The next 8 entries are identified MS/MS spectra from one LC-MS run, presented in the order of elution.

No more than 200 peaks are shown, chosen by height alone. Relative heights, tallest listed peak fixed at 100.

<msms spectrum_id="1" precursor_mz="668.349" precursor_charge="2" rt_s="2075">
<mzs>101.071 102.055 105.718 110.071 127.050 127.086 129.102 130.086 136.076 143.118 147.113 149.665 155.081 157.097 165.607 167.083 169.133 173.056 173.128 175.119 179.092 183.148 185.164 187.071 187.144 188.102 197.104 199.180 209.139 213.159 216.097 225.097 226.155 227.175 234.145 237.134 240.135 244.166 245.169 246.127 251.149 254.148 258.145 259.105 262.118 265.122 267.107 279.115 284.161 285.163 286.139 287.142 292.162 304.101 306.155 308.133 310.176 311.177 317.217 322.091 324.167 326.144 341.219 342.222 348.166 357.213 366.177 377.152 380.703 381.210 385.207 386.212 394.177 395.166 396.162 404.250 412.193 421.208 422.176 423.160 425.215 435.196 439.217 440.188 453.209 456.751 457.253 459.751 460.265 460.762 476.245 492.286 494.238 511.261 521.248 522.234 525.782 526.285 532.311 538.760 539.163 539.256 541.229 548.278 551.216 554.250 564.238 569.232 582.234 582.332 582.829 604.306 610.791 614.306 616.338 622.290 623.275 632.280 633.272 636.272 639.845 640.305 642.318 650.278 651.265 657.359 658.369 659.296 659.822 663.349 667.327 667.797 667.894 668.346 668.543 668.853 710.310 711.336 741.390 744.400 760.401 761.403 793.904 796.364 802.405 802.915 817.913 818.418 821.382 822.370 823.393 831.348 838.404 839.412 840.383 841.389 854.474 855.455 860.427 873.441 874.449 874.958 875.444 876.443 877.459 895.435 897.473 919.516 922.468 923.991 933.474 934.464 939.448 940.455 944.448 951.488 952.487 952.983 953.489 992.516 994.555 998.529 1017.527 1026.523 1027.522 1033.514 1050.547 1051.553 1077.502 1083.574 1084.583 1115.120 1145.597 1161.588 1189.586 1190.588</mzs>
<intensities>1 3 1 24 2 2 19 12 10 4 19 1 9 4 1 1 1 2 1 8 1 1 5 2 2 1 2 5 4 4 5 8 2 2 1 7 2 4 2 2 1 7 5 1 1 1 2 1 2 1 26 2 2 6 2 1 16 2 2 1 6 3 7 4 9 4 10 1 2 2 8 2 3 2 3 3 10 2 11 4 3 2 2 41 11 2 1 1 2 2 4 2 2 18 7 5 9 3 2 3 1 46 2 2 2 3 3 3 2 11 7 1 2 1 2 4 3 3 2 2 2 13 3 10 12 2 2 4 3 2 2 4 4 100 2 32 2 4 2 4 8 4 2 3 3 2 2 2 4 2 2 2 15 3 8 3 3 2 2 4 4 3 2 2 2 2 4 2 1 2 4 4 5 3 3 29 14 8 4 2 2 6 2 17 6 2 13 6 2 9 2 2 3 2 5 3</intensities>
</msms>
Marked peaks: 147.113: y1; 310.176: y2; 439.217: y3; 838.404: y6; 951.488: y7; 476.245: y7²⁺; 1050.547: y8; 525.782: y8²⁺; 582.332: y9²⁺; 639.845: y10²⁺; 173.056: b2; 286.139: b3; 385.207: b4; 897.473: b8; 1026.523: b9; 1189.586: b10; 129.102: y1-H2O; 130.086: y1-NH3; 421.208: y3-H2O; 821.382: y6-NH3; 933.474: y7-H2O; 934.464: y7-NH3; 258.145: a3; 357.213: a4; 998.529: a9; 1161.588: a10; 668.346: parent²⁺; 102.055: Imm-E; 136.076: Imm-Y; 287.142: b3 isotope; 311.177: y2 isotope; 386.212: b4 isotope; 526.285: y8²⁺ isotope; 582.829: y9²⁺ isotope; 668.853: parent²⁺ isotope; 839.412: y6 isotope; 952.487: y7 isotope; 953.489: y7 2nd isotope; 1027.522: b9 isotope; 1051.553: y8 isotope; 1190.588: b10 isotope
Rank 1: GDIVINREEYK, probability 0.99

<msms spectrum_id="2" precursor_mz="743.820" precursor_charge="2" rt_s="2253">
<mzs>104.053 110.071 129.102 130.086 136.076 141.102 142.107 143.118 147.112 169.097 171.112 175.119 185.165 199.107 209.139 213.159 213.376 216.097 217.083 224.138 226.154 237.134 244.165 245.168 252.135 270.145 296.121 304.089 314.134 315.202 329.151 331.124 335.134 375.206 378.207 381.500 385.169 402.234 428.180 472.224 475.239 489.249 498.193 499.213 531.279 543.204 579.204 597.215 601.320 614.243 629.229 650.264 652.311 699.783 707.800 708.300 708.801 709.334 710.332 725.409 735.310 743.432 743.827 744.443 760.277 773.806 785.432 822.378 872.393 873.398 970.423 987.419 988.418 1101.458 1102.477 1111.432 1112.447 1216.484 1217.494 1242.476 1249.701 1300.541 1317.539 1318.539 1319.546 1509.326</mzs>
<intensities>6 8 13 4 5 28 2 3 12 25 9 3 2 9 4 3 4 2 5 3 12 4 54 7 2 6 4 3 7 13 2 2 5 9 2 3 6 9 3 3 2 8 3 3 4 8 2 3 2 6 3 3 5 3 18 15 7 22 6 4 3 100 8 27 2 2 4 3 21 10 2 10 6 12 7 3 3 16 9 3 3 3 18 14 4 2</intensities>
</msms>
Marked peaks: 147.112: y1; 244.165: y2; 375.206: y3; 489.249: y4; 652.311: y5; 709.334: y6; 872.393: y7; 987.419: y8; 1101.458: y9; 1216.484: y10; 1317.539: y11; 707.800: y12²⁺; 169.097: b2; 270.145: b3; 385.169: b4; 499.213: b5; 614.243: b6; 1111.432: b10; 1242.476: b11; 129.102: y1-H2O; 130.086: y1-NH3; 226.154: y2-H2O; 472.224: y4-NH3; 650.264: y11-H2O²⁺; 252.135: b3-H2O; 597.215: b6-NH3; 760.277: b7-NH3; 141.102: a2; 171.112: int PT-CO; 199.107: int PT; 217.083: int TD; 296.121: int PTD-H2O; 314.134: int PTD; 331.124: int TDN; 335.134: int GYN; 428.180: int PTDN; 543.204: int PTDND; 104.053: Imm-M; 136.076: Imm-Y; 142.107: a2 isotope; 245.168: y2 isotope; 708.300: y12²⁺ isotope; 708.801: y12²⁺ 2nd isotope; 710.332: y6 isotope; 873.398: y7 isotope; 988.418: y8 isotope; 1217.494: y10 isotope; 1318.539: y11 isotope; 1319.546: y11 2nd isotope
Rank 1: APTDNDYGYNMPK isolated at M+1, probability 0.99

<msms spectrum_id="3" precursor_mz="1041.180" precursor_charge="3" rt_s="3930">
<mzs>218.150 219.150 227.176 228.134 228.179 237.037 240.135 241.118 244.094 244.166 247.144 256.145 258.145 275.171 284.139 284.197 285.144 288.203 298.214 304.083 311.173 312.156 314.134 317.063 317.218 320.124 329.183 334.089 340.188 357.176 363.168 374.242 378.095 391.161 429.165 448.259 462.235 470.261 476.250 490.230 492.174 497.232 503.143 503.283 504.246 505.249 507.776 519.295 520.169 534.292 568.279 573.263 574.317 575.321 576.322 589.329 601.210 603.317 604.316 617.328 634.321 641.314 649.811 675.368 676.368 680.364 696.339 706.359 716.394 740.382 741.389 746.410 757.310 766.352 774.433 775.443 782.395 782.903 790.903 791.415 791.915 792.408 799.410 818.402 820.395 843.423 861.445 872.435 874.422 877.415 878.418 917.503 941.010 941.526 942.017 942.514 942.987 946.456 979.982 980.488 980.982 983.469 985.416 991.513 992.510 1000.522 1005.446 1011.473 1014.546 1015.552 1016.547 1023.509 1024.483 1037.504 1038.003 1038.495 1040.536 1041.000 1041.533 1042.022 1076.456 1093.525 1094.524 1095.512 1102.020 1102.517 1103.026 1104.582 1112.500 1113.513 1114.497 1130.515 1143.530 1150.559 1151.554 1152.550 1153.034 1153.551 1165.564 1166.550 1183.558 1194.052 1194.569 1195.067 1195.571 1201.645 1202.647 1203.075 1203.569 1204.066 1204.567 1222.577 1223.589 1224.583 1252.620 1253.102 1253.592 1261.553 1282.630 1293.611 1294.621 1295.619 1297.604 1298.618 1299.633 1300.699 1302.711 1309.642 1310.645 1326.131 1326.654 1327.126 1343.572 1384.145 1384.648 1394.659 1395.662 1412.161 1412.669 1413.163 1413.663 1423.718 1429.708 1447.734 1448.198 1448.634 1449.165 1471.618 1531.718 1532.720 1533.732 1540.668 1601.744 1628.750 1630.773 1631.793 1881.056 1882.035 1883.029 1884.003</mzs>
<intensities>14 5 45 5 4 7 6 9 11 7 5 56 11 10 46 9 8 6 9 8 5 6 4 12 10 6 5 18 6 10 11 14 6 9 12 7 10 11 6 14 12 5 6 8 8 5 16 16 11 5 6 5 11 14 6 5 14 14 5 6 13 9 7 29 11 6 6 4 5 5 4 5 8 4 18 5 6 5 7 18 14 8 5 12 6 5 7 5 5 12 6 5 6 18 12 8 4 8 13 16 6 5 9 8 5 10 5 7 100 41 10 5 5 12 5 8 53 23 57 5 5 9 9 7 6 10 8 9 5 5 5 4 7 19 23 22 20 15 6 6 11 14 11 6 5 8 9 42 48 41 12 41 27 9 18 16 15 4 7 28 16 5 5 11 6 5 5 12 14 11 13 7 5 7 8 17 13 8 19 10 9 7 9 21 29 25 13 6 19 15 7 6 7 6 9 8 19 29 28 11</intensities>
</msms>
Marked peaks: 218.150: y2; 317.218: y3; 448.259: y4; 519.295: y5; 634.321: y6; 820.395: y8; 877.415: y9; 1024.483: y10; 1222.577: y12; 1293.611: y13; 1394.659: y14; 1531.718: y15; 1630.773: y16; 872.435: y17²⁺; 979.982: y20²⁺; 1037.504: y21²⁺; 1102.020: y22²⁺; 1203.075: y24²⁺; 1326.131: y26²⁺; 1412.161: y28²⁺; 227.176: b2; 298.214: b3; 470.261: b5; 617.328: b6; 716.394: b7; 1143.530: y23-H2O²⁺; 1194.052: y24-H2O²⁺; 1194.569: y24-NH3²⁺; 244.094: int AGD; 320.124: int GDF; 329.183: int GTGI; 357.176: int IAGD; 391.161: int AGDF; 228.179: b2 isotope; 878.418: y9 isotope; 980.488: y20²⁺ isotope; 980.982: y20²⁺ 2nd isotope; 1038.003: y21²⁺ isotope; 1102.517: y22²⁺ isotope; 1103.026: y22²⁺ 2nd isotope; 1195.067: y24-NH3²⁺ isotope; 1195.571: y24-NH3²⁺ 2nd isotope; 1203.569: y24²⁺ isotope; 1204.066: y24²⁺ 2nd isotope; 1204.567: y24²⁺ 3rd isotope; 1223.589: y12 isotope; 1224.583: y12 2nd isotope; 1294.621: y13 isotope; 1295.619: y13 2nd isotope; 1395.662: y14 isotope; 1412.669: y28²⁺ isotope; 1413.163: y28²⁺ 2nd isotope; 1413.663: y28²⁺ 3rd isotope; 1532.720: y15 isotope; 1533.732: y15 2nd isotope
Rank 1: IIAGDFVTTEDGTGIVHTAPTFGADDAMVAK isolated at M+1, probability 0.99

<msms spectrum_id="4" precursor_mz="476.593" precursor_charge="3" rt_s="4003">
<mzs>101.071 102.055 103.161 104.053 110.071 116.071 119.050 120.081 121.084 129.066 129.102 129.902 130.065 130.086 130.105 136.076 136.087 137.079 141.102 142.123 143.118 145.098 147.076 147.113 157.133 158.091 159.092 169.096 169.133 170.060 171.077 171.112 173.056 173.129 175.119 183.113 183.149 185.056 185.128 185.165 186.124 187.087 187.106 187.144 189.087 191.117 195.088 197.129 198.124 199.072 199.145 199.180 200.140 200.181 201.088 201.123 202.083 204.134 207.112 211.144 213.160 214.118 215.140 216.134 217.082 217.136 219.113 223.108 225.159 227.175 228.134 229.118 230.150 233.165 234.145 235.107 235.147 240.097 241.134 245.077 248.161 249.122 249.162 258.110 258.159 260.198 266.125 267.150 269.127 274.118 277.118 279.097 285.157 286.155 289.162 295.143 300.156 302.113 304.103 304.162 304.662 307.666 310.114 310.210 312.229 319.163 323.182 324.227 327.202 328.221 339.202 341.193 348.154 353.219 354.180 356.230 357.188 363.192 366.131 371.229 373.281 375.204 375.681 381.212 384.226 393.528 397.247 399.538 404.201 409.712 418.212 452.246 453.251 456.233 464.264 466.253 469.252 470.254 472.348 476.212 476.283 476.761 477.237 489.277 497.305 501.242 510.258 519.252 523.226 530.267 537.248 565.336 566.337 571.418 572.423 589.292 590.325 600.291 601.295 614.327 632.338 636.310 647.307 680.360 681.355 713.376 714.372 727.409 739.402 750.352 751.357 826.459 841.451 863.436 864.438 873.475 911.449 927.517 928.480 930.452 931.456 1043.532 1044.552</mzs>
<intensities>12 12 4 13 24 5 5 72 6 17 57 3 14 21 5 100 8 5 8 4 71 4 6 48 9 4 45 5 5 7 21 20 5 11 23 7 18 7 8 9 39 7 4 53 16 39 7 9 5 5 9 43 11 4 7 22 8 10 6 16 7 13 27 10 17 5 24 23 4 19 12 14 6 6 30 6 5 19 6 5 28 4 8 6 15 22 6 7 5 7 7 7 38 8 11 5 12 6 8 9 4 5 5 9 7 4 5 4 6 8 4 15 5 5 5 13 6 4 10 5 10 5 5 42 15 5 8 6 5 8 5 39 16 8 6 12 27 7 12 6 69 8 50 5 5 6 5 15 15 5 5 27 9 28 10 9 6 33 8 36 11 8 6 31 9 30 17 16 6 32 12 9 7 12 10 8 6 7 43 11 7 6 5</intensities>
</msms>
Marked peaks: 147.113: y1; 234.145: y2; 381.212: y3; 452.246: y4; 565.336: y5; 680.360: y6; 930.452: y8; 1043.532: y9; 171.112: b2; 285.157: b3; 384.226: b4; 497.305: b5; 129.102: y1-H2O; 130.086: y1-NH3; 216.134: y2-H2O; 267.150: b3-H2O; 143.118: a2; 356.230: a4; 300.156: int DLA; 327.202: int LNV; 366.131: int SYD; 120.081: Imm-F; 136.076: Imm-Y; 121.084: Imm-F isotope; 137.079: Imm-Y isotope; 235.147: y2 isotope; 453.251: y4 isotope; 566.337: y5 isotope; 931.456: y8 isotope
Rank 1: GLNVLSYDLAFSK isolated at M+1, probability 0.99

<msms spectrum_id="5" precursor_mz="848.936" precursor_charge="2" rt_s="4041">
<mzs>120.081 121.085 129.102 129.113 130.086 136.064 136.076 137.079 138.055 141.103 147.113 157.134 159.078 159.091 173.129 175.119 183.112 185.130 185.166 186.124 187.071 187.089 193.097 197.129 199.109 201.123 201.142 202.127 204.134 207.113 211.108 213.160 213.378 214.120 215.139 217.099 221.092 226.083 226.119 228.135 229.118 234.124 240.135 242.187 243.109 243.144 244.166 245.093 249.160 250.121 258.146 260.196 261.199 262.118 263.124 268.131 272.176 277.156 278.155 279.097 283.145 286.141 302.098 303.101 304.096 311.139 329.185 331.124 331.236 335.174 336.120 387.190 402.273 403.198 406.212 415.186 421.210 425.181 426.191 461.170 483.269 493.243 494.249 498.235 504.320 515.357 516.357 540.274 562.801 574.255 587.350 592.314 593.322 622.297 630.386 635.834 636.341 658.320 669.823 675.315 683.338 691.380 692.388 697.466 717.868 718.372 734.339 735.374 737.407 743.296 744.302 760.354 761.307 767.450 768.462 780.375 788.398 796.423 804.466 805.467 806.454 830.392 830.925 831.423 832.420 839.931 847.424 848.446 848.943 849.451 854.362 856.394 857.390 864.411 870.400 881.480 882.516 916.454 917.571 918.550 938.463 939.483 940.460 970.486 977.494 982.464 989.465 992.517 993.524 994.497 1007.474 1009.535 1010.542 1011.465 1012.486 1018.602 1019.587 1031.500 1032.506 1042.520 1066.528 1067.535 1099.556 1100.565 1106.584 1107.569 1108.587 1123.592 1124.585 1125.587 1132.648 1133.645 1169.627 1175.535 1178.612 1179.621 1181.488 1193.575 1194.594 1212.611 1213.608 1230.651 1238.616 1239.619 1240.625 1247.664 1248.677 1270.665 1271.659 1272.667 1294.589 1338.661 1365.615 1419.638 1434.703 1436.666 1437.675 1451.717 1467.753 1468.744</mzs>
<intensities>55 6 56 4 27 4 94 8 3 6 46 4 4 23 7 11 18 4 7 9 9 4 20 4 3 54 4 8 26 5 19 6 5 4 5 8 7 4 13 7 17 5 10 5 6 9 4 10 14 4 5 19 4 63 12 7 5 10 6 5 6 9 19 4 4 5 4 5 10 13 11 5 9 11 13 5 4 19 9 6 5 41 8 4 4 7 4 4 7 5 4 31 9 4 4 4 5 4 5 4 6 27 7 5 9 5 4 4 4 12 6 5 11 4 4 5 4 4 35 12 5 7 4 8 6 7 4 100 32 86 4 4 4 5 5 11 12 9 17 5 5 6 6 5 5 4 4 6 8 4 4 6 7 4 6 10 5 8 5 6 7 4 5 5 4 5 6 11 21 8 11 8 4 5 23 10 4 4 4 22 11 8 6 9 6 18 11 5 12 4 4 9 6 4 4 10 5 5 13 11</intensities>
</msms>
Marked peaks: 147.113: y1; 204.134: y2; 335.174: y3; 406.212: y4; 493.243: y5; 592.314: y6; 691.380: y7; 804.466: y8; 1018.602: y10; 1132.648: y11; 1247.664: y12; 1467.753: y14; 229.118: b2; 286.141: b3; 129.102: y1-H2O; 130.086: y1-NH3; 186.124: y2-H2O; 1230.651: y12-NH3; 211.108: b2-H2O; 268.131: b3-H2O; 761.307: b7-H2O; 201.123: a2; 258.146: a3; 839.931: parent-NH3²⁺; 329.185: int NTL; 331.124: int DNT; 336.120: int GYD; 136.076: Imm-Y; 137.079: Imm-Y isotope; 202.127: a2 isotope; 494.249: y5 isotope; 593.322: y6 isotope; 692.388: y7 isotope; 805.467: y8 isotope; 1133.645: y11 isotope; 1248.677: y12 isotope; 1468.744: y14 isotope
Rank 1: EVGYDNTLLVVSAMGK isolated at M+1, probability 0.99

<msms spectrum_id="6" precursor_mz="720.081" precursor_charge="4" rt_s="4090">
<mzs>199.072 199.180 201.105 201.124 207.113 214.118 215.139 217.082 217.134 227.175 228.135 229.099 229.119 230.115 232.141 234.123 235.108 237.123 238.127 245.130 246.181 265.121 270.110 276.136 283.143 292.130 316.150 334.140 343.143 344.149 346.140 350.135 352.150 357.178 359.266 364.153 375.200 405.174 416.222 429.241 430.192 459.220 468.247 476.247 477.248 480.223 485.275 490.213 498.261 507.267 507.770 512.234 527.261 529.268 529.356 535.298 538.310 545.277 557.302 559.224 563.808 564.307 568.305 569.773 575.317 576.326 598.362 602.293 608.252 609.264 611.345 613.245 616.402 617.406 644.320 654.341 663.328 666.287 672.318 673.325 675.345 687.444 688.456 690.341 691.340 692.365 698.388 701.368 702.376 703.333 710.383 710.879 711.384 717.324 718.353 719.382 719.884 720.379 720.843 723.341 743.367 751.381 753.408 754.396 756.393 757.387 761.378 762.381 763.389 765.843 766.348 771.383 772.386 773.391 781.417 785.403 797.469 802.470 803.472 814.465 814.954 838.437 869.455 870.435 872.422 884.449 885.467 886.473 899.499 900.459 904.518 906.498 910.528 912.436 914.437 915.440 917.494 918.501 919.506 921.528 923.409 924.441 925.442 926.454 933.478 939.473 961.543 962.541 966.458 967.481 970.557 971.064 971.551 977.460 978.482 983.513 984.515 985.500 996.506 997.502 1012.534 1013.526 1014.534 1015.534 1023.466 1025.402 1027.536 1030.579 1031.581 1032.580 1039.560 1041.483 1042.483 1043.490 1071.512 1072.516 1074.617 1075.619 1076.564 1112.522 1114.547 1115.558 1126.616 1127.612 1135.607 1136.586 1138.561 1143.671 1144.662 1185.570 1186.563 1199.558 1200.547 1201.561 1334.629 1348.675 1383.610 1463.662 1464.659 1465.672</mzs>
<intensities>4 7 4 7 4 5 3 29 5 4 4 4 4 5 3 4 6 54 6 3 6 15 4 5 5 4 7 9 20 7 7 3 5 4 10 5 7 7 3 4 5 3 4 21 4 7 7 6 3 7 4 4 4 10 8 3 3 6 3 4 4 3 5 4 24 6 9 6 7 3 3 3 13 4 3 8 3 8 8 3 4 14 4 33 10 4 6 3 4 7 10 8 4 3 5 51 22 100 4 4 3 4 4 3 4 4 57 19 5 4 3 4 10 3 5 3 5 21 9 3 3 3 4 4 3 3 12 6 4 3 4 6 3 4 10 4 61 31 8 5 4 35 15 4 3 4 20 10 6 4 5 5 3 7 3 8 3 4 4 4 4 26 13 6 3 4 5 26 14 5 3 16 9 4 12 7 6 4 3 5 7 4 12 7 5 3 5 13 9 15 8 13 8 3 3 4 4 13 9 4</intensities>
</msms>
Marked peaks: 375.200: y3; 476.247: y4; 575.317: y5; 690.341: y6; 761.378: y7; 924.441: y8; 1071.512: y9; 265.121: b2; 352.150: b3; 602.293: b11²⁺; 1334.629: b12; 1463.662: b13; 459.220: y4-NH3; 230.115: y4-NH3²⁺; 557.302: y5-H2O; 743.367: y7-H2O; 334.140: b3-H2O; 405.174: b4-H2O; 237.123: a2; 316.150: int DVT; 343.143: int PMN; 350.135: int YAD; 490.213: int PMNF; 238.127: a2 isotope; 344.149: int PMN isotope; 477.248: y4 isotope; 691.340: y6 isotope; 762.381: y7 isotope; 763.389: y7 2nd isotope; 925.442: y8 isotope; 1072.516: y9 isotope; 1464.659: b13 isotope; 1465.672: b13 2nd isotope
Rank 1: TYSAPFLAHNTMEPMNFYADVTAER isolated at M+1, probability 0.85; TYSAPFLAHNTMEPMN[+0.9840]FYADVTAER, probability 0.15

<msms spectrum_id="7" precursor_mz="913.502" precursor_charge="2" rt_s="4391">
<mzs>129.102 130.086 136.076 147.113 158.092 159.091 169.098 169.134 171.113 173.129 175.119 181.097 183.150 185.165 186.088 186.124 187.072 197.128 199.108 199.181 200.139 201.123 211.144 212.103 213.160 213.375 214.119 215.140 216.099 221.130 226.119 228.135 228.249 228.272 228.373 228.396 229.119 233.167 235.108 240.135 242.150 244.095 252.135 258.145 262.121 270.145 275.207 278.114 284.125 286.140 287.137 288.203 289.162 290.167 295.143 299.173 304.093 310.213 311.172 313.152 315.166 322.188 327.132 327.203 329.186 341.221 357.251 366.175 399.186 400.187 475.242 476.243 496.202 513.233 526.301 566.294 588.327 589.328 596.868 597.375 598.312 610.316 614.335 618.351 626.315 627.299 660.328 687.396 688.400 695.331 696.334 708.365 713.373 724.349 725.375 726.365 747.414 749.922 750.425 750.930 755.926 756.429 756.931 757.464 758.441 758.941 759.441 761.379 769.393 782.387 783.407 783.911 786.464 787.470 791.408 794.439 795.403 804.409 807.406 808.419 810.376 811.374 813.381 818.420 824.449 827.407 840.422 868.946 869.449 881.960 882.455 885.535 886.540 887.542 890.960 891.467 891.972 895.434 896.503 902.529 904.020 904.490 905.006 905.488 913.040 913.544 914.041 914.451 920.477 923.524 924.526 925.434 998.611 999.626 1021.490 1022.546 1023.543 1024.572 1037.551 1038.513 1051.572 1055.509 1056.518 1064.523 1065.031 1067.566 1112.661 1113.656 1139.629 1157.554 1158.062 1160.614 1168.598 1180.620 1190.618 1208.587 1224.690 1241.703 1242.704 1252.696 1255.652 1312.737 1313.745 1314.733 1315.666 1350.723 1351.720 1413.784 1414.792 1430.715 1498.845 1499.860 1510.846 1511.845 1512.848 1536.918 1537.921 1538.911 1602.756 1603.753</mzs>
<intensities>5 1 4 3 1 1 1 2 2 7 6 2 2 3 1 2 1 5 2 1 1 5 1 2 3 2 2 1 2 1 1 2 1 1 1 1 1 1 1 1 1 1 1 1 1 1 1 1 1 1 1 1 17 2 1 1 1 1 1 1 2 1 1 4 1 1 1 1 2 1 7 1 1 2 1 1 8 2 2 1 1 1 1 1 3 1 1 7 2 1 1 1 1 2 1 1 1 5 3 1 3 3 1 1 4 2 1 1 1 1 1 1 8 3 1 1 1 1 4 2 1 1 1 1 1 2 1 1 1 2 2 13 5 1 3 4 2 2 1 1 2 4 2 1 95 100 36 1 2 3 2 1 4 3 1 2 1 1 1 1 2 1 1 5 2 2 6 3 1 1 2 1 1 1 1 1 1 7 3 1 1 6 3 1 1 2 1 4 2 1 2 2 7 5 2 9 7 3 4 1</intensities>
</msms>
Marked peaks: 175.119: y1; 289.162: y2; 475.242: y3; 588.327: y4; 687.396: y5; 786.464: y6; 885.535: y7; 998.611: y8; 1112.661: y9; 1241.703: y10; 1312.737: y11; 1413.784: y12; 1510.846: y13; 755.926: y13²⁺; 201.123: b2; 315.166: b3; 158.092: y1-NH3; 1224.690: y10-NH3; 747.414: y13-NH3²⁺; 566.294: b6-H2O; 695.331: b7-H2O; 173.129: a2; 904.490: parent-NH3²⁺; 171.113: int PT-CO; 181.097: int PT-H2O; 185.165: int IV-CO; 199.108: int PT; 200.139: int LN-CO; 212.103: int NP; 213.160: int IV; 216.099: int EN-CO; 228.135: int LN; 244.095: int EN; 252.135: int PTA-H2O; 270.145: int PTA; 295.143: int NPT-H2O; 313.152: int NPT; 327.203: int NIV; 399.186: int PTAE; 513.233: int PTAEN; 626.315: int PTAENI; 159.091: Imm-W; 290.167: y2 isotope; 400.187: int PTAE isotope; 476.243: y3 isotope; 589.328: y4 isotope; 688.400: y5 isotope; 696.334: b7-H2O isotope; 756.429: y13²⁺ isotope; 756.931: y13²⁺ 2nd isotope; 787.470: y6 isotope; 886.540: y7 isotope; 887.542: y7 2nd isotope; 1113.656: y9 isotope; 1242.704: y10 isotope; 1313.745: y11 isotope; 1414.792: y12 isotope; 1511.845: y13 isotope; 1512.848: y13 2nd isotope
Rank 1: SLNPTAENIVVVIWNR isolated at M+1, probability 0.99

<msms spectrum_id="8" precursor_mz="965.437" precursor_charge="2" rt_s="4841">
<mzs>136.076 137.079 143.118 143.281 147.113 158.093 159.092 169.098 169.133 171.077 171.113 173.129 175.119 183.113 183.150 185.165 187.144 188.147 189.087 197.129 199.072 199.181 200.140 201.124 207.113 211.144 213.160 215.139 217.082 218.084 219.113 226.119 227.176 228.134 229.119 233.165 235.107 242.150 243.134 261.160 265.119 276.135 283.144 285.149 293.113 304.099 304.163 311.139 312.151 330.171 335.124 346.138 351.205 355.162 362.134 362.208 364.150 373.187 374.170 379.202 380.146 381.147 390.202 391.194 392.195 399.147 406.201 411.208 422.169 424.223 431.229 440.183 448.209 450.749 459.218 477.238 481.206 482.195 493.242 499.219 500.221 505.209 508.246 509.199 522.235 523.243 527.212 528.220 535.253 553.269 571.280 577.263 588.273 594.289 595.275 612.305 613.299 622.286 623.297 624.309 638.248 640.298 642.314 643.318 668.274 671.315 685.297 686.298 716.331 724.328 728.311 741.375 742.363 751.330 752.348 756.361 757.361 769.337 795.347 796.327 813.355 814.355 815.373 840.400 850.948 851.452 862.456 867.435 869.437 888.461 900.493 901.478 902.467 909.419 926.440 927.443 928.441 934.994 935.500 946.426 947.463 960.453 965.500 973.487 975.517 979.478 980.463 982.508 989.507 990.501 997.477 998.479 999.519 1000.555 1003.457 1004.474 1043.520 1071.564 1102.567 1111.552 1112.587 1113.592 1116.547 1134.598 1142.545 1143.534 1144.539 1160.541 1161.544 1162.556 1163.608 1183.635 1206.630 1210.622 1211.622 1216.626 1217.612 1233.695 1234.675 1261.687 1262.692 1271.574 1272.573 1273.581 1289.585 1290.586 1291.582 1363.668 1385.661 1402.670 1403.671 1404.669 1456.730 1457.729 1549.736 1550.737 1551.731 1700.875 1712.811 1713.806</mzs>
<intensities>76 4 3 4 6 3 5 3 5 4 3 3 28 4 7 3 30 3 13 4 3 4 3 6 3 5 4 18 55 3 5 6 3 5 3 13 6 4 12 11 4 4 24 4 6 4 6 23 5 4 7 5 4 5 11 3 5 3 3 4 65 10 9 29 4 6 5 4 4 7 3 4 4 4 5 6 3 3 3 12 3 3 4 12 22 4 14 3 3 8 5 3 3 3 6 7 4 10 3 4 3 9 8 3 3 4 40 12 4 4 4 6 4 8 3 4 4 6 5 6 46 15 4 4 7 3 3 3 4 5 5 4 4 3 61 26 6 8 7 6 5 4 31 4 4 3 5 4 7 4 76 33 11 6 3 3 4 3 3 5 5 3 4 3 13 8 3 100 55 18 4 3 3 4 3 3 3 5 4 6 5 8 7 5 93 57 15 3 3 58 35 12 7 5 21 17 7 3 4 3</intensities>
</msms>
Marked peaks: 175.119: y1; 304.163: y2; 391.194: y3; 522.235: y4; 685.297: y5; 813.355: y6; 926.440: y7; 997.477: y8; 1160.541: y9; 1289.585: y10; 1402.670: y11; 1549.736: y12; 1712.811: y13; 217.082: b2; 380.146: b3; 527.212: b4; 640.298: b5; 769.337: b6; 158.093: y1-NH3; 373.187: y3-H2O; 374.170: y3-NH3; 505.209: y4-NH3; 668.274: y5-NH3; 795.347: y6-H2O; 796.327: y6-NH3; 909.419: y7-NH3; 1271.574: y10-H2O; 199.072: b2-H2O; 362.134: b3-H2O; 509.199: b4-H2O; 622.286: b5-H2O; 751.330: b6-H2O; 189.087: a2; 499.219: a4; 612.305: a5; 207.113: int YA-CO; 215.139: int LE-CO; 233.165: int FL-CO; 235.107: int YA; 242.150: int LQ; 243.134: int LE; 261.160: int FL; 265.119: int EY-CO; 283.144: int YF-CO; 293.113: int EY; 311.139: int YF; 346.138: int EYA-H2O; 364.150: int EYA; 390.202: int FLE; 422.169: int EYF-H2O; 424.223: int YFL; 440.183: int EYF; 477.238: int LEYA; 553.269: int EYFL; 136.076: Imm-Y; 137.079: Imm-Y isotope; 218.084: b2 isotope; 381.147: b3 isotope; 392.195: y3 isotope; 500.221: a4 isotope; 523.243: y4 isotope; 686.298: y5 isotope; 814.355: y6 isotope; 927.443: y7 isotope; 928.441: y7 2nd isotope; 998.479: y8 isotope; 1161.544: y9 isotope; 1162.556: y9 2nd isotope; 1272.573: y10-H2O isotope; 1273.581: y10-H2O 2nd isotope; 1290.586: y10 isotope; 1291.582: y10 2nd isotope; 1403.671: y11 isotope; 1404.669: y11 2nd isotope; 1550.737: y12 isotope; 1551.731: y12 2nd isotope; 1713.806: y13 isotope
Rank 1: SEYFLEYALQYMSER isolated at M+1, probability 0.99

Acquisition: The specimen is from Maribacter sp. MAR_2009_72. Recorded for this sample: strain: MAR_2009_72 (DSM 29384); material: cells; medium: HaHa_100V with 0.3 g/L casamino acids; treatment: galactose; dose: 2 g/L; time: harvest at OD600 0.25. Enzyme: trypsin. Acquired on Q Exactive HF with HCD.